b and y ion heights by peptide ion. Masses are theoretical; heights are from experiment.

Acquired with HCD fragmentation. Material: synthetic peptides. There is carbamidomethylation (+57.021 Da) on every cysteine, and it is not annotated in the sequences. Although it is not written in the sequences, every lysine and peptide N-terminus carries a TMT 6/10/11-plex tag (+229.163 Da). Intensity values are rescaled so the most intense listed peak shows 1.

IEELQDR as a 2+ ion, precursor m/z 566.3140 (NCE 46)
- 175.119 = 1.00 (y1)
- 601.339 = 0.60 (b3)
- 472.297 = 0.41 (b2)
- 343.254 = 0.25 (b1)
- 531.289 = 0.16 (y4)
- 714.424 = 0.11 (b4)
- 660.331 = 0.10 (y5)
- 290.146 = 0.07 (y2)
- 789.374 = 0.07 (y6)
- 418.204 = 0.04 (y3)

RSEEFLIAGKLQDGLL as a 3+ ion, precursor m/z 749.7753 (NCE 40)
- 496.274 = 1.00 (b6 2+)
- 366.198 = 0.90 (b4 2+)
- 439.732 = 0.86 (b5 2+)
- 878.457 = 0.46 (b5)
- 991.541 = 0.43 (b6)
- 552.816 = 0.35 (b7 2+)
- 731.389 = 0.34 (b4)
- 795.474 = 0.28 (b10 2+)
- 973.559 = 0.19 (b13 2+)
- 301.677 = 0.15 (b3 2+)
- 588.335 = 0.12 (b8 2+)
- 132.102 = 0.11 (y1)
- 1143.693 = 0.11 (y9)
- 1002.070 = 0.10 (b14 2+)
- 602.346 = 0.09 (b3)
- 245.186 = 0.08 (y2)
- 616.845 = 0.08 (b9 2+)
- 1072.656 = 0.08 (y8)
- 852.016 = 0.07 (b11 2+)
- 1104.625 = 0.07 (b7)
- 1256.778 = 0.06 (y10)
- 193.639 = 0.04 (b1 2+)
- 916.046 = 0.04 (b12 2+)
- 1175.662 = 0.04 (b8)
- 1232.684 = 0.03 (b9)

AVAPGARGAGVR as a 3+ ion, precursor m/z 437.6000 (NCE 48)
- 400.276 = 1.00 (b2)
- 301.207 = 0.94 (b1)
- 175.119 = 0.92 (y1)
- 471.313 = 0.84 (b3)
- 459.267 = 0.38 (y5)
- 625.387 = 0.17 (b5)
- 505.796 = 0.13 (y11 2+)
- 420.744 = 0.12 (y9 2+)
- 331.209 = 0.11 (y3)
- 456.262 = 0.07 (y10 2+)
- 519.306 = 0.07 (b10 2+)
- 402.246 = 0.06 (y4)
- 426.766 = 0.04 (b7 2+)
- 696.424 = 0.04 (b6)
- 840.480 = 0.04 (y9)
- 490.796 = 0.03 (b9 2+)

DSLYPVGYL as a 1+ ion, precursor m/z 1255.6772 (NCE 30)
- 708.377 = 1.00 (b4)
- 545.313 = 0.35 (b3)
- 904.498 = 0.21 (b6)
- 548.308 = 0.15 (y5)
- 961.519 = 0.11 (b7)
- 1124.583 = 0.11 (b8)
- 432.229 = 0.08 (b2)
- 345.197 = 0.07 (b1)
- 711.371 = 0.07 (y6)
- 805.429 = 0.07 (b5)

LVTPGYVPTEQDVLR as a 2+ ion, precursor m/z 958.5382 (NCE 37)
- 343.254 = 1.00 (b1)
- 442.323 = 0.77 (b2)
- 543.370 = 0.53 (b3)
- 387.271 = 0.42 (y3)
- 175.119 = 0.30 (y1)
- 1373.706 = 0.26 (y12)
- 957.500 = 0.22 (y8)
- 860.508 = 0.19 (b6)
- 630.357 = 0.14 (y5)
- 697.445 = 0.08 (b5)
- 1056.568 = 0.06 (y9)
- 1474.754 = 0.06 (y13)
- 288.203 = 0.05 (y2)
- 502.298 = 0.05 (y4)
- 1573.822 = 0.05 (y14)
- 1276.653 = 0.04 (y11)
- 759.400 = 0.02 (y6)
- 1219.632 = 0.02 (y10)
- 1286.719 = 0.01 (b10)
- 1529.805 = 0.01 (b12)
- 1741.957 = 0.01 (b14)

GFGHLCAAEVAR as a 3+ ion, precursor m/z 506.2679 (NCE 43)
- 491.282 = 1.00 (b3)
- 314.674 = 0.27 (b4 2+)
- 434.260 = 0.24 (b2)
- 628.340 = 0.23 (b4)
- 776.372 = 0.22 (y7)
- 175.119 = 0.21 (y1)
- 616.341 = 0.18 (y6)
- 545.304 = 0.12 (y5)
- 345.224 = 0.11 (y3)
- 287.192 = 0.09 (b1)
- 889.456 = 0.07 (y8)
- 451.231 = 0.06 (b6 2+)
- 474.267 = 0.06 (y4)
- 246.156 = 0.04 (y2)
- 486.750 = 0.03 (b7 2+)
- 371.216 = 0.02 (b5 2+)
- 522.268 = 0.01 (b8 2+)
- 741.424 = 0.01 (b5)

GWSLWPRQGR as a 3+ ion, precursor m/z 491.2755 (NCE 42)
- 560.303 = 1.00 (b3)
- 673.387 = 0.34 (b4)
- 473.271 = 0.28 (b2)
- 175.119 = 0.21 (y1)
- 360.199 = 0.15 (y3)
- 287.192 = 0.14 (b1)
- 613.353 = 0.12 (y5)
- 307.180 = 0.09 (y5 2+)
- 500.278 = 0.09 (y8 2+)
- 232.140 = 0.07 (y2)
- 400.220 = 0.05 (y6 2+)
- 593.317 = 0.04 (y9 2+)
- 456.762 = 0.03 (y7 2+)
- 556.814 = 0.03 (b7 2+)
- 799.432 = 0.03 (y6)
- 859.466 = 0.03 (b5)
- 999.548 = 0.02 (y8)
- 258.654 = 0.01 (y4 2+)
- 620.843 = 0.01 (b8 2+)
- 912.516 = 0.01 (y7)

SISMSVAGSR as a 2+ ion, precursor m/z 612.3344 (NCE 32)
- 175.119 = 1.00 (y1)
- 317.202 = 0.86 (b1)
- 517.318 = 0.44 (b3)
- 430.286 = 0.42 (b2)
- 576.310 = 0.24 (y6)
- 390.210 = 0.21 (y4)
- 319.172 = 0.11 (y3)
- 262.151 = 0.07 (y2)

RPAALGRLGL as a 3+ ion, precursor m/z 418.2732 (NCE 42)
- 515.330 = 1.00 (y5)
- 398.256 = 0.40 (b6 2+)
- 628.414 = 0.39 (y6)
- 132.102 = 0.30 (y1)
- 189.123 = 0.27 (y2)
- 699.451 = 0.27 (y7)
- 193.639 = 0.23 (b1 2+)
- 867.541 = 0.22 (y9)
- 313.203 = 0.19 (b4 2+)
- 369.745 = 0.17 (b5 2+)
- 770.488 = 0.13 (y8)
- 386.271 = 0.12 (b1)
- 795.504 = 0.09 (b6)
- 277.684 = 0.08 (b3 2+)
- 625.398 = 0.07 (b4)
- 302.207 = 0.06 (y3)
- 554.361 = 0.05 (b3)
- 458.309 = 0.04 (y4)
- 434.274 = 0.02 (y9 2+)
- 242.166 = 0.01 (b2 2+)
- 258.169 = 0.01 (y5 2+)
- 738.482 = 0.01 (b5)

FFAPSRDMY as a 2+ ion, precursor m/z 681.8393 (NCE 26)
- 525.782 = 1.00 (b7 2+)
- 595.344 = 0.80 (b3)
- 986.440 = 0.79 (y8)
- 591.302 = 0.45 (b8 2+)
- 377.239 = 0.43 (b1)
- 768.334 = 0.43 (y6)
- 839.372 = 0.38 (y7)
- 524.307 = 0.36 (b2)
- 468.269 = 0.24 (b6 2+)
- 779.429 = 0.09 (b5)
- 182.081 = 0.08 (y1)
- 313.122 = 0.04 (y2)

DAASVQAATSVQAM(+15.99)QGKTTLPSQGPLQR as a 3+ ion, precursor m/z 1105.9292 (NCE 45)
- 574.303 = 1.00 (b4)
- 345.197 = 0.67 (b1)
- 487.271 = 0.58 (b3)
- 416.234 = 0.54 (b2)
- 801.430 = 0.53 (b6)
- 673.372 = 0.44 (b5)
- 882.479 = 0.42 (y8)
- 872.468 = 0.33 (b7)
- 175.119 = 0.27 (y1)
- 943.505 = 0.15 (b8)
- 570.336 = 0.14 (y5)
- 995.563 = 0.11 (y9)
- 513.314 = 0.09 (y4)
- 1197.659 = 0.08 (y11)
- 1044.552 = 0.07 (b9)
- 698.394 = 0.06 (y6)
- 785.426 = 0.05 (y7)
- 303.178 = 0.04 (y2)
- 777.962 = 0.02 (y12 2+)
- 1429.748 = 0.02 (b13)

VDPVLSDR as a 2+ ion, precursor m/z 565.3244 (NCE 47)
- 175.119 = 1.00 (y1)
- 444.266 = 0.87 (b2)
- 686.383 = 0.78 (y6)
- 329.239 = 0.25 (b1)
- 541.318 = 0.23 (b3)
- 640.387 = 0.17 (b4)
- 290.146 = 0.08 (y2)
- 377.178 = 0.07 (y3)
- 490.262 = 0.06 (y4)
- 589.330 = 0.02 (y5)
- 753.471 = 0.02 (b5)
- 801.410 = 0.02 (y7)
- 955.530 = 0.01 (b7)

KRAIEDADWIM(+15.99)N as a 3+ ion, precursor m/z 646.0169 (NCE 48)
- 679.396 = 1.00 (b8 2+)
- 586.364 = 0.86 (b6 2+)
- 280.096 = 0.28 (y2)
- 133.061 = 0.24 (y1)
- 528.850 = 0.19 (b5 2+)
- 621.882 = 0.15 (b7 2+)
- 372.268 = 0.09 (b2 2+)
- 1357.784 = 0.07 (b8)
- 407.787 = 0.05 (b3 2+)
- 1171.720 = 0.04 (b6)
- 294.218 = 0.03 (b1 2+)
- 464.329 = 0.03 (b4 2+)
- 587.428 = 0.02 (b1)
- 743.529 = 0.02 (b2)
- 1056.693 = 0.02 (b5)
- 1242.757 = 0.02 (b7)